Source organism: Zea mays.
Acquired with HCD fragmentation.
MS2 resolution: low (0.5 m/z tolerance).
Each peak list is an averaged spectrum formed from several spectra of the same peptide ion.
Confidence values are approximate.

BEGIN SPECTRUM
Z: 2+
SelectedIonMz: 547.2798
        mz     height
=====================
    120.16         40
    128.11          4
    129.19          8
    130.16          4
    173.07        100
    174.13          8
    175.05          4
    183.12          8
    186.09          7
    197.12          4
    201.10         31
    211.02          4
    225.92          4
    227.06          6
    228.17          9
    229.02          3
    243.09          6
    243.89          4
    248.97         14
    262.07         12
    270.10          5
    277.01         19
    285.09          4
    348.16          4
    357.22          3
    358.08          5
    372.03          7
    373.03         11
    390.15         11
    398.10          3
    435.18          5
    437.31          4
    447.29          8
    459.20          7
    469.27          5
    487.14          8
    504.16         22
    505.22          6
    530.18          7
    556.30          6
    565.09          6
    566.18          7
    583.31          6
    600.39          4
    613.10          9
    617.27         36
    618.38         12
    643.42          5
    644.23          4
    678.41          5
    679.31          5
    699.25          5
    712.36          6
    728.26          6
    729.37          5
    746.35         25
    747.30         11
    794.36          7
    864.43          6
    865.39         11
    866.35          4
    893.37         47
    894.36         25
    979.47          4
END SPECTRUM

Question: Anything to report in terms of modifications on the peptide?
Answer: No.

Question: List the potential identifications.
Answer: SLFEINQDK
P(correct): 0.99

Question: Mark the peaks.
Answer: 173.07 [a2] | 893.37 [y7] | 120.16 [immonium F] | 617.27 [y5] | 201.10 [b2] | 746.35 [y6] | 894.36 [y7 M+1] | 504.16 [y4] | 262.07 [y2] | 618.38 [y5 M+1] | 747.30 [y6 M+1] | 390.15 [y3] | 373.03 [y3-NH3] | 447.29 [y7++] | 487.14 [y4-NH3] | 183.12 [b2-H2O] | 459.20 [b4-H2O] | 728.26 [y6-H2O] | 505.22 [y4 M+1] | 348.16 [b3]

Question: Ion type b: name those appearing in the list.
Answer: b2 and b3.